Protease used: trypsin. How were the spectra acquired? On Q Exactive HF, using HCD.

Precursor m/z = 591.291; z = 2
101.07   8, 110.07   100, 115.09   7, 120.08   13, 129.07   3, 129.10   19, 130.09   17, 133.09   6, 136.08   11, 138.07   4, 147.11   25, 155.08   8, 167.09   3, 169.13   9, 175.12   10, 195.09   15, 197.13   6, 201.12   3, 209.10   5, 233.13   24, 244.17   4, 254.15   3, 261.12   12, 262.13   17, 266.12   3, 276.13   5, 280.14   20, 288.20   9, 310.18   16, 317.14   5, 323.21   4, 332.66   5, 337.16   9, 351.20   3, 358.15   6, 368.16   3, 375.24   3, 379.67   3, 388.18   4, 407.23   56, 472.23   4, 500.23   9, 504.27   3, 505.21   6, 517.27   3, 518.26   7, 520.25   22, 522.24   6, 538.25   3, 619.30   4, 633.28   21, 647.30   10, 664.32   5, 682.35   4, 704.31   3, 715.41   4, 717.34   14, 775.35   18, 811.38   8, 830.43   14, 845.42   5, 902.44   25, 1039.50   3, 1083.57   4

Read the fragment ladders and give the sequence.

Taking the precursor at m/z 591.291 with its charge of 2+, we get a neutral mass of 1180.567 Da.

With water plus a proton (19.018) as the starting point, the y ladder from the C-terminus reads:
y1 147.11: +128.09 = K
y3 407.23: +260.12 = a mass that would fit L/I + M(+15.99), or P + Y
y5 682.35: +275.12 = a mass that would fit F + Q, or K + M(+15.99)
y6 845.42: +163.07 = Y
y7 902.44: +57.02 = G
y8 1039.50: +137.06 = H
Last y -> MH+ (whole peptide): 142.07 = possibly A + A

From the N-terminus, the b series, with one proton (1.007) as its origin:
b? 280.14: +279.13 = a gap (residues unknown)
b? 337.16: +57.02 = G
b? 500.23: +163.07 = Y
b? 647.30: +147.07 = F
b? 775.35: +128.05 = Q
Gap from the last b ion to MH+ - H2O: 388.21 = a gap (residues unknown)

What the steps support is [142.07 Da]HGYFQ[260.12 Da]K; they leave the rest open.

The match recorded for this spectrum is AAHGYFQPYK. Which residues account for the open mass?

The gap of 142.07 is AA, calculated 142.074.
The gap of 260.12 is PY, calculated 260.116.
The peptide's calculated mass is 1180.567 Da.

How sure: near certain
Peak assignments:
101.07  Imm-Q
110.07  Imm-H
115.09  a2
120.08  Imm-F
129.10  y1-H2O
130.09  y1-NH3
136.08  Imm-Y
147.11  y1
167.09  internal-HG-CO
195.09  internal-HG
209.10  internal-AH
233.13  internal-PY-CO
261.12  internal-PY
262.13  b3-H2O
266.12  internal-AHG
276.13  internal-FQ
280.14  b3
337.16  b4
358.15  internal-HGY
368.16  internal-GYF
379.67  b7-NH3^2+
388.18  b7^2+
407.23  y3
472.23  a5
500.23  b5
517.27  y4-H2O
518.26  y4-NH3
520.25  y8^2+
619.30  a6
647.30  b6
682.35  y5
775.35  b7
845.42  y6
902.44  y7
1039.50  y8